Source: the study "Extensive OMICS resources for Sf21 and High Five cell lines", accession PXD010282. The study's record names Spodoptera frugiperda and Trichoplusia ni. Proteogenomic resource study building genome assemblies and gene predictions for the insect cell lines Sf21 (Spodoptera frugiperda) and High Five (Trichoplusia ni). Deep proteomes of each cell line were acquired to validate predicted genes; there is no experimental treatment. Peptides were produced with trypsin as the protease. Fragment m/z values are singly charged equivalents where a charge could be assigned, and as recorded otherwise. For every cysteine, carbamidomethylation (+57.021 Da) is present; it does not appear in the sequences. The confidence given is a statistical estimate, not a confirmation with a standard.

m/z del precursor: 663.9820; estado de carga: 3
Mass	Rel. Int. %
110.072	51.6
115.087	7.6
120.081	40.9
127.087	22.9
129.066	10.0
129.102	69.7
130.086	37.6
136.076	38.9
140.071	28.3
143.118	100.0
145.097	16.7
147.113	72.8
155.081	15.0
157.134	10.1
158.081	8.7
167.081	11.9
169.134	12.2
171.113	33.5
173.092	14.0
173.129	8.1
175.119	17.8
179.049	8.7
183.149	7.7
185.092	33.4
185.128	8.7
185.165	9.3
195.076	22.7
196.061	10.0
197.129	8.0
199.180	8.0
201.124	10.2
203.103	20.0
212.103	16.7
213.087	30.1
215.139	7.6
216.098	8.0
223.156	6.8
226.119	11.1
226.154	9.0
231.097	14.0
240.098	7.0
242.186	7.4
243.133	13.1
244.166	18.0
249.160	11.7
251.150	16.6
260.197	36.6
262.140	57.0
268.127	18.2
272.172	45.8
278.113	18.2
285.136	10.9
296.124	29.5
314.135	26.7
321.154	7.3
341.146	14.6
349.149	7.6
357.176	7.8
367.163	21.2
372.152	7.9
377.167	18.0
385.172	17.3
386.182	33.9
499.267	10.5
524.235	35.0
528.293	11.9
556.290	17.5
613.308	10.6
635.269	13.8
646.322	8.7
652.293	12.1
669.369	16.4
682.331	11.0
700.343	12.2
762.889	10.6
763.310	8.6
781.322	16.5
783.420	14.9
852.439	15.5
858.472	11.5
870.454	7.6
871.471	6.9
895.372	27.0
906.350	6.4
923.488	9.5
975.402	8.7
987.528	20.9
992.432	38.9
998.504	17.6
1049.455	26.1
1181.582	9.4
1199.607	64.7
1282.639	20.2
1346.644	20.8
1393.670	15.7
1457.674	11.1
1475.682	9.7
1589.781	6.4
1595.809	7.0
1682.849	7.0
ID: AVTFHLNSAGPNEQFDDK (99%)
Modified residues: none; Formula: C87H128N24O30; Mass error: +0.7 ppm; Explained intensity: 44%; Bonds covered: 13 of 17; Neutral mass: 1988.924 Da
Peak identities: y1 (147.113), y2 (262.140), y3 (377.167), y4 (524.235), y5 (652.293), y7 (895.372), y8 (992.432), y9 (1049.455), b2 (171.113), b5 (556.290), b6 (669.369), b7 (783.420), b8 (870.454), b10 (998.504), y1-H2O (129.102), y1-NH3 (130.086), y5-NH3 (635.269), y8-NH3 (975.402), b8-H2O (852.439), a2 (143.118), a3 (244.166), a5 (528.293), int. SAG (216.098), int. AGP (226.119), int. PNE (341.146), int. NEQ (372.152), int. TFH (386.182), int. TFHL (499.267), imm(H) (110.072), imm(F) (120.081)